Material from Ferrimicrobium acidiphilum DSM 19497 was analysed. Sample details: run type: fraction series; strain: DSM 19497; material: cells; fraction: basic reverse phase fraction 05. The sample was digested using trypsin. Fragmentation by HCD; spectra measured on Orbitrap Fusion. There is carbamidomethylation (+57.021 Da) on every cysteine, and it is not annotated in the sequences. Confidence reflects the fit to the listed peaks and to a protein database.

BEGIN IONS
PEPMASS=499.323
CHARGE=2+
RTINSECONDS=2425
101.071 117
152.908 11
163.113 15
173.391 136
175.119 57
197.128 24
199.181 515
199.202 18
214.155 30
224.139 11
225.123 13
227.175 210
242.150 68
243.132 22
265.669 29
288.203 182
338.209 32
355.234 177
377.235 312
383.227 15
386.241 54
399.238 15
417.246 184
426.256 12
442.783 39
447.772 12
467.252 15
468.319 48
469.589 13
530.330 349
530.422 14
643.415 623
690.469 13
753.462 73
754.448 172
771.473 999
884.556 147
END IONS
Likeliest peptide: LLQLLELR
Posterior probability: 0.99
Molecular formula: C46H84N12O12; Explained intensity: 94%; Bonds covered: 7 of 7; Protein: Small ribosomal subunit protein uS4 (rpsD, A0A0D8FYR5); Measured neutral mass: 996.631 Da; Residues whose order the peaks leave open: none
Peak assignments: y6 at 771.473, y5 at 643.415, a2 at 199.181, y4 at 530.330, y6-H2O++ at 377.235, b2 at 227.175, y3 at 417.246, y2 at 288.203, b3 at 355.234, y6-NH3 at 754.448, y7 at 884.556, immonium Q at 101.071, y6-H2O at 753.462, LQ internal at 242.150, y1 at 175.119, y6++ at 386.241, b4 at 468.319, y7++ at 442.783, b3-NH3 at 338.209, LQ-CO internal at 214.155, y4++ at 265.669, LE internal at 243.132, y3-H2O at 399.238, LE-H2O internal at 225.123